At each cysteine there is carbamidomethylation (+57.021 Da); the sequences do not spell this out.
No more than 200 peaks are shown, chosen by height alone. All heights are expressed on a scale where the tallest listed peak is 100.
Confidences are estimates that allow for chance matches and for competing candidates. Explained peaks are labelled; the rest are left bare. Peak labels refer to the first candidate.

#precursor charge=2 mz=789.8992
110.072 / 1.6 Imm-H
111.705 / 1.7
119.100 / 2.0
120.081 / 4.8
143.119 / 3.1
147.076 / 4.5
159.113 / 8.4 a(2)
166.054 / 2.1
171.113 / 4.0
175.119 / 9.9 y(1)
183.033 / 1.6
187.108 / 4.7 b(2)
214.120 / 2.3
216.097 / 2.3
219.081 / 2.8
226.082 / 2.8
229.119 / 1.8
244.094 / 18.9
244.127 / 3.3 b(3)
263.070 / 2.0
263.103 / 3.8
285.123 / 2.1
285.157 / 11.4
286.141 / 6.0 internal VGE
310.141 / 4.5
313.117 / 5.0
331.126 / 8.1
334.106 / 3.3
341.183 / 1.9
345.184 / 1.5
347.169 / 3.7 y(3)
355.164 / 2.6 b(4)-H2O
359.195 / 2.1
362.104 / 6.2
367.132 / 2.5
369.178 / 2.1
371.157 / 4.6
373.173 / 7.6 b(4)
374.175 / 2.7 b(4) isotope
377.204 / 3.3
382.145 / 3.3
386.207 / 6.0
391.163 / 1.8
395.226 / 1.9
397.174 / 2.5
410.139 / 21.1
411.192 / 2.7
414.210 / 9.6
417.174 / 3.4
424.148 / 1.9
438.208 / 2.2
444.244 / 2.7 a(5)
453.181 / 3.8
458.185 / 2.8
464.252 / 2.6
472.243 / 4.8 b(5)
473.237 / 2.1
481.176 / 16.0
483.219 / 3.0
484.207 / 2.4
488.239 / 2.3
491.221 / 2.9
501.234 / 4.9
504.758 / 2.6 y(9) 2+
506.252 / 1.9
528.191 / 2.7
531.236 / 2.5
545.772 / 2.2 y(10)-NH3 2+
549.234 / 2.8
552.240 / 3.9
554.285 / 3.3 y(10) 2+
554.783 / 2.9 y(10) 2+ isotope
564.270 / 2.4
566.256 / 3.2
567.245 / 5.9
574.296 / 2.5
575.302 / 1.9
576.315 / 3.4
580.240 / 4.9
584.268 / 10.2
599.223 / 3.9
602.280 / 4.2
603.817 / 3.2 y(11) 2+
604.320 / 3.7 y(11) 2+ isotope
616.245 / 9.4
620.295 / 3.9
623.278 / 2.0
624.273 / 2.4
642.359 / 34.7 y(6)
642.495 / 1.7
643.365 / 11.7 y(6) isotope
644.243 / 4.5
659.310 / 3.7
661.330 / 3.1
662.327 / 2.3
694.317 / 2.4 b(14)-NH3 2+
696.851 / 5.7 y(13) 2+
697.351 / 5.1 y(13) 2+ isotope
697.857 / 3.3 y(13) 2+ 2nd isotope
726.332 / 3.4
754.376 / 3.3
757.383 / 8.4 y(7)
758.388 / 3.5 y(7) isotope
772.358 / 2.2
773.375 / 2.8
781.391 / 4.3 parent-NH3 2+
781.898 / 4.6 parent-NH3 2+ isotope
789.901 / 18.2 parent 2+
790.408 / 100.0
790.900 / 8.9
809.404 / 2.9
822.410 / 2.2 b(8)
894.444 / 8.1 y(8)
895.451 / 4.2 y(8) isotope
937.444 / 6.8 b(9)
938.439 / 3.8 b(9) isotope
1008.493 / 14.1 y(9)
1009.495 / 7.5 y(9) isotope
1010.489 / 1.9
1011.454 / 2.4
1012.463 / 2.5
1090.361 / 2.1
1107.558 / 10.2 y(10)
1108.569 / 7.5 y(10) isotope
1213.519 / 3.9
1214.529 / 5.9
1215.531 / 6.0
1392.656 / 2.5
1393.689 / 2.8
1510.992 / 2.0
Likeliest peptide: SVGEVVNHDPVVGDR (confident)
Formula: C66H107N21O24
Precursor mass error: +2.6 ppm
Matched intensity: 34%
Backbone bonds with an ion: 10 of 14
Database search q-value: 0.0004
From protein: Alpha-1,4 glucan phosphorylase (pygb, A4IG19)
Residues: 626-640
Neutral mass: 1577.784 Da
Order not shown by the fragments: S1-V2, P10-V12, G13-D14

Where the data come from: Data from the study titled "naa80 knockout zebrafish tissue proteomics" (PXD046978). The biological material was derived from Danio rerio. Experimental condition: material: gut; genotype: wild type. For digestion, trypsin was used. Spectra were acquired by HCD fragmentation; the instrument was Orbitrap Exploris 480.